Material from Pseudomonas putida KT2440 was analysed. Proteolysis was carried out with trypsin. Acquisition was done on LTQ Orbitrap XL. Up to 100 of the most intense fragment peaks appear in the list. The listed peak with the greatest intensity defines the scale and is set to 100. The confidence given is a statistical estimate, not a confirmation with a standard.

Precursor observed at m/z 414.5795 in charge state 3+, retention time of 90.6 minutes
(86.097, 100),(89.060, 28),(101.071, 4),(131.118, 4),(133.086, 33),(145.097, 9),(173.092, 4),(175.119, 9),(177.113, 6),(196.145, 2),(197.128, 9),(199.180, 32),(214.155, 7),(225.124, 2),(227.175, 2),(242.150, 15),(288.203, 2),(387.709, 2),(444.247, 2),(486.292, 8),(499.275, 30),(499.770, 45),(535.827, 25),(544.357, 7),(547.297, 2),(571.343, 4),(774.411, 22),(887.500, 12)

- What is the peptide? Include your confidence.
  1. ILQIDDQKIR, probability 0.99

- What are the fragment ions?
  imm(L/I) (86.097), imm(Q) (101.071), y1+ (175.119), a2+ (199.180), internal-LQ-CO (214.155), b2+ (227.175), internal-LQ (242.150), y2+ (288.203), y6++ (387.709), y7++ (444.247), y8-H2O++ (499.275), y8-NH3++ (499.770), y4+ (544.357), y6+ (774.411), y7+ (887.500)

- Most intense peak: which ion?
  m/z 86.097 is assigned as imm(L/I), that is, the immonium ion of leucine or isoleucine.

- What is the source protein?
  Aspartate kinase (PP_4473, Q88EI9), residues 113 to 122.